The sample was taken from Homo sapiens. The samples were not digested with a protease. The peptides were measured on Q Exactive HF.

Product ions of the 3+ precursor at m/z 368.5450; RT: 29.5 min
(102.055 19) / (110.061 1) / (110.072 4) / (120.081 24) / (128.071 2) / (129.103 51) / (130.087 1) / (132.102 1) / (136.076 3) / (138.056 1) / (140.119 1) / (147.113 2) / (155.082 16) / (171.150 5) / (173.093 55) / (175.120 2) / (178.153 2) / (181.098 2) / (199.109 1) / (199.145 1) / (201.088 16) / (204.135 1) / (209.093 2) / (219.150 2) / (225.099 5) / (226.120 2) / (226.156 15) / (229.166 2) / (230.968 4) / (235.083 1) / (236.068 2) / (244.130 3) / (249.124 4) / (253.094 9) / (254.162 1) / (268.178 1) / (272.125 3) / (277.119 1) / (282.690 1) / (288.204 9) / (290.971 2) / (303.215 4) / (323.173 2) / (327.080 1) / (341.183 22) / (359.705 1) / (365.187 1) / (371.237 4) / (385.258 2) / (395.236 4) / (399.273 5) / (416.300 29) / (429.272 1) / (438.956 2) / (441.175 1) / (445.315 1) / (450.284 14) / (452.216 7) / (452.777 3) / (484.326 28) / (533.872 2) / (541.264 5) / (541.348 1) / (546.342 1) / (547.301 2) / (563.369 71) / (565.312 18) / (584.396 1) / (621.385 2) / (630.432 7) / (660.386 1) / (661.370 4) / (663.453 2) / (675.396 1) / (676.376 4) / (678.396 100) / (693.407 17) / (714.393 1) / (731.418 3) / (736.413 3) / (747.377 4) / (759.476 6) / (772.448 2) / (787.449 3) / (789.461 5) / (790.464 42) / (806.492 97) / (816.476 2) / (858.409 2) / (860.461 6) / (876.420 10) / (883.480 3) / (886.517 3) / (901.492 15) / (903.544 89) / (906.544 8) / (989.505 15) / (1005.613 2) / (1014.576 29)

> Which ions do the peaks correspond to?
* 678.40 = y5+
* 806.49 = y6+
* 903.54 = y7+
* 563.37 = y4+
* 173.09 = a2+
* 416.30 = y3+
* 1014.58 = y8-H2O+
* 120.08 = imm F
* 341.18 = int. PKD
* 102.06 = imm E
* 201.09 = b2+
* 226.16 = int. PK
* 288.20 = y2+
* 399.27 = y3-NH3+
* 789.46 = y6-NH3+
* 541.26 = b5+
* 661.37 = y5-NH3+
* 395.24 = y6-NH3++
* 244.13 = int. KD
* 886.52 = y7-NH3+
* 772.45 = int. PKDFKR
* 547.30 = int. DFKR
* 546.34 = y4-NH3+
* 660.39 = y5-H2O+
* 132.10 = y1+

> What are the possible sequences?
AEPKDFKRI
Certainty: 99%

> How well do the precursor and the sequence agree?
Theoretical m/z = 368.5451, thus error = -0.3 ppm.

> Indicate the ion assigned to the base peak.
At m/z 678.396: y5+, corresponding to the last 5 residues (DFKRI), charge 1+.

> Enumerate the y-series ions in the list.
y1, y2, y3, y4, y5, y6 and y7.